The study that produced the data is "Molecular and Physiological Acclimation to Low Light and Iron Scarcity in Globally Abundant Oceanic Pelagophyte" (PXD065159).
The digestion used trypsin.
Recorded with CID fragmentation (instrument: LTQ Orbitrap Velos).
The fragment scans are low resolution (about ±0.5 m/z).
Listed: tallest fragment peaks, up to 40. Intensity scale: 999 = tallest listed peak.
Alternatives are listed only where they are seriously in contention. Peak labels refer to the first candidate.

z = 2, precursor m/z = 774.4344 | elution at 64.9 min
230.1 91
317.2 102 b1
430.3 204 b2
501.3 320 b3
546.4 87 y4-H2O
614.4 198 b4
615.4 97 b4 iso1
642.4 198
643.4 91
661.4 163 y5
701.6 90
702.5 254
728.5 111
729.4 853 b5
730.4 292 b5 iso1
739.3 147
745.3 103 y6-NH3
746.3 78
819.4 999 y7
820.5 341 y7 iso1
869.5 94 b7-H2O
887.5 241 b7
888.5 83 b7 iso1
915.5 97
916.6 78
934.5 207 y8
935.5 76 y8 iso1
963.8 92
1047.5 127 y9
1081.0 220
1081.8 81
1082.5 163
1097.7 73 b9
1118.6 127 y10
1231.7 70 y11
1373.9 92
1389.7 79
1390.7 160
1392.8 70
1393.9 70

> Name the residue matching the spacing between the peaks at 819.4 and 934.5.
They sit 115.1 apart, and that matches aspartate (D) (residue mass 115.0).

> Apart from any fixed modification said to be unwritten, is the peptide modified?
Yes, the peptide is modified: a TMT 6/10/11-plex tag on the N-terminus.

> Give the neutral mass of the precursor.
M = (m/z − 1.00728) × 2 = 1546.854 Da.

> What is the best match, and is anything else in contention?
[TMT6plex]-SLAIDGTPLFER
Est. probability: 99%
Other possibilities: none in contention

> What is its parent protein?
Uncharacterized protein (PCAL00307_LOCUS21016, A0A7S4A742), residues 369 to 380 (other genes whose proteins hold it: 1).

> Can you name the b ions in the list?
b1, b2, b3, b4, b5, b7 and b9.

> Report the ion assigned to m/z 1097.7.
At m/z 1097.7: b9, corresponding to the first 9 residues (SLAIDGTPL), charge 1+.